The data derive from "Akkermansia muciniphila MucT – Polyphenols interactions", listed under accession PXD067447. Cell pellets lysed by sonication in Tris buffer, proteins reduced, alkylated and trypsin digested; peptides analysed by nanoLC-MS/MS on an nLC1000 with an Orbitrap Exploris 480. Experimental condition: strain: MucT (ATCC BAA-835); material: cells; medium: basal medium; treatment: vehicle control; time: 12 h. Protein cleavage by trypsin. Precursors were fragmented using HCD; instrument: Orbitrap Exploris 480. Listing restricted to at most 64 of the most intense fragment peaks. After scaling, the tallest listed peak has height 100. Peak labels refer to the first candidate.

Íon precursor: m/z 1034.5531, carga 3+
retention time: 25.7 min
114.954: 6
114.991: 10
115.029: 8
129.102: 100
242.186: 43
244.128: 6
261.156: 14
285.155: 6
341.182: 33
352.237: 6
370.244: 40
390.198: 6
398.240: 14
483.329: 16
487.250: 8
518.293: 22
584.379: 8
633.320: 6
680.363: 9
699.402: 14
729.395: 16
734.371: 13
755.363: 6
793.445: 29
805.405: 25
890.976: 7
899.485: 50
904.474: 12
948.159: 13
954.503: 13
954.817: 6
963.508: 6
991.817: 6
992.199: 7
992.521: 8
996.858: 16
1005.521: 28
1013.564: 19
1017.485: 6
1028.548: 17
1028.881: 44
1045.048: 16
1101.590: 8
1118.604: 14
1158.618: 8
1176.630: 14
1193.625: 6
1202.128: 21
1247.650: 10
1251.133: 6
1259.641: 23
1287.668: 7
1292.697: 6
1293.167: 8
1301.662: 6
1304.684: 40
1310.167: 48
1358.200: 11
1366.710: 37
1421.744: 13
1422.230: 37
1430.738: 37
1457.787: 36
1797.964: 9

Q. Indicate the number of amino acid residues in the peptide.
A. The peptide is 27 residues long.

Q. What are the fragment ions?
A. {"129.102": "y1-H2O", "242.186": "b2", "244.128": "y2-NH3", "261.156": "y2", "341.182": "int PDK", "352.237": "b3-H2O", "370.244": "b3", "390.198": "y3", "483.329": "b4", "518.293": "y4", "584.379": "b5", "633.320": "y5", "680.363": "int PDKPLE", "699.402": "b6", "729.395": "y13^2", "734.371": "y6", "793.445": "y14^2", "805.405": "y7", "890.976": "y16-NH3^2", "899.485": "y16^2", "904.474": "y8", "954.503": "y17-H2O^2", "963.508": "y17^2", "992.521": "b17^2", "996.858": "y26^3", "1005.521": "y9", "1013.564": "b9", "1028.548": "precursor-H2O^3", "1028.881": "precursor-NH3^3", "1045.048": "y18^2", "1101.590": "y19^2", "1118.604": "y10", "1158.618": "y20^2", "1176.630": "b10", "1193.625": "y21-NH3^2", "1202.128": "y21^2", "1247.650": "y11", "1251.133": "y22-NH3^2", "1259.641": "y22^2", "1287.668": "b11-NH3", "1292.697": "b23^2", "1301.662": "y23-NH3^2", "1304.684": "b11", "1310.167": "y23^2", "1358.200": "y24-NH3^2", "1366.710": "y24^2", "1421.744": "y25-H2O^2", "1422.230": "y25-NH3^2", "1430.738": "y25^2", "1457.787": "y13", "1797.964": "y16"}

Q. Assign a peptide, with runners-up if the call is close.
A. {"LKQLTDSNIYQPDKPLEITVATDKENK": 0.99}